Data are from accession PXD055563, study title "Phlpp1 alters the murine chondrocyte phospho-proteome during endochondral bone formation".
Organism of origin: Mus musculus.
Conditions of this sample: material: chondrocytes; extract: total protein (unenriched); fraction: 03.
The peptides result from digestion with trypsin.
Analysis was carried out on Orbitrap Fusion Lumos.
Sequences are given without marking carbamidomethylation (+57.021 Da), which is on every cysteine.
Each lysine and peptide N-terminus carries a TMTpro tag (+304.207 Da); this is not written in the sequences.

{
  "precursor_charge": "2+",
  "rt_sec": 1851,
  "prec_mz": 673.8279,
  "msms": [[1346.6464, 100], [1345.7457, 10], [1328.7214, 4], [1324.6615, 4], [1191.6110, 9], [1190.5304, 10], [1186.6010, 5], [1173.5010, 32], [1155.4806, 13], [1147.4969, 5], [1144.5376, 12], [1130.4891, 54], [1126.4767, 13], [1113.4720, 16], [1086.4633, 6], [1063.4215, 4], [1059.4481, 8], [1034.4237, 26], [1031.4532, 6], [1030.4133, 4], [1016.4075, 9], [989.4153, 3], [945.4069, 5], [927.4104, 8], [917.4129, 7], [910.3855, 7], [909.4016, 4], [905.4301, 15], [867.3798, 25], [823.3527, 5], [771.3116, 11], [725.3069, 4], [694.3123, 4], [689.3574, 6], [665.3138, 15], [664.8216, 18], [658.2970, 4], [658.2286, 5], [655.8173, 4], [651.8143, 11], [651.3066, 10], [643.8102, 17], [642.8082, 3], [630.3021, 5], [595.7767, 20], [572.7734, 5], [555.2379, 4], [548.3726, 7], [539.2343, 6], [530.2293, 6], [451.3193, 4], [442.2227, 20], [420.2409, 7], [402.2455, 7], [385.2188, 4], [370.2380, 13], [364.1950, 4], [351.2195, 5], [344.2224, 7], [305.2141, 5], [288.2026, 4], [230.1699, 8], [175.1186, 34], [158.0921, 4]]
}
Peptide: DSETGENIR plus a sodium ion in place of a proton (+21.982 Da), site not determined, probability 90%
Protein match: Stress-70 protein, mitochondrial (Hspa9, P38647)
Species: Mus musculus
Peak identities: 175.1186 [y1]; 288.2026 [y2]; 402.2455 [y3]; 689.3574 [y6]; 905.4301 [y8]; 442.2227 [b1]; 658.2970 [b3]; 945.4069 [b6]; 1059.4481 [b7]; 158.0921 [y1-NH3]; 385.2188 [y3-NH3]; 630.3021 [a3]; 917.4129 [a6]; 1031.4532 [a7]; 664.8216 [prec-H2O²⁺]; 665.3138 [prec-NH3²⁺]; 1346.6464 [prec]; 305.2141 [cleaved tag]